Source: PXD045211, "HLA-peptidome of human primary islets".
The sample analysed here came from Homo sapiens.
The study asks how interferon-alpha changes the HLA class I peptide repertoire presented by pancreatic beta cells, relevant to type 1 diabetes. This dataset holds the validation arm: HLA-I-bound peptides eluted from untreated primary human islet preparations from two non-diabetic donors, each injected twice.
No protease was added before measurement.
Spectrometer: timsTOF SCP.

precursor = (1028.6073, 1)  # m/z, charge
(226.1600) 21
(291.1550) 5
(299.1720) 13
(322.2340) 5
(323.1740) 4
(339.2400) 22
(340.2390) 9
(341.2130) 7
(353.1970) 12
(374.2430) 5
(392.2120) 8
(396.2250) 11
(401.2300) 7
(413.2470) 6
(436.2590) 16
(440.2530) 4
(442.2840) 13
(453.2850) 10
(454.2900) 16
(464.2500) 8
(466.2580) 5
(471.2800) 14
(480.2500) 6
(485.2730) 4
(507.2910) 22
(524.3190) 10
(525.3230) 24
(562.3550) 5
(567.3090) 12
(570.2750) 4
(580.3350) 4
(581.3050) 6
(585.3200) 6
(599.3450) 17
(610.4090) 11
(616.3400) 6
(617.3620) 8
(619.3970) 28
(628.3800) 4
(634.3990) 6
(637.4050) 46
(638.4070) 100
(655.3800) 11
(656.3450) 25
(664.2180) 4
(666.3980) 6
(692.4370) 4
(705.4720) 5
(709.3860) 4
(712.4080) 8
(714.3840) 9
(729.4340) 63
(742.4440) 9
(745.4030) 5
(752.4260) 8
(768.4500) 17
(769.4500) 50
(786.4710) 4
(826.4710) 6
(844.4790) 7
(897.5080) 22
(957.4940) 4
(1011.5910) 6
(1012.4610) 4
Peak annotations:
897.5080,b8
768.4500,y7
471.2800,b4
655.3800,b6
453.2850,b4-H2O
1011.5910,p-NH3
374.2430,b3
Putative IDs: {"FLLPSPNKI": "fairly confident, 90%"}
Modified residues: none; Theoretical neutral mass: 1027.6066 Da; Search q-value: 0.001; Source protein: Pleckstrin homology domain-containing family M member 3 (PLEKHM3, Q6ZWE6); Species: Homo sapiens; Observed mass: 1027.600 Da; Stretches of unproven order: F1-L2, S5-P6, N7-K8
Probably mixed in: AINPKLMQL, charge 1, m/z 1027.61; its peaks: b3 299.1720, b4 396.2250, b5 524.3190, b6 637.4050, y6 729.4340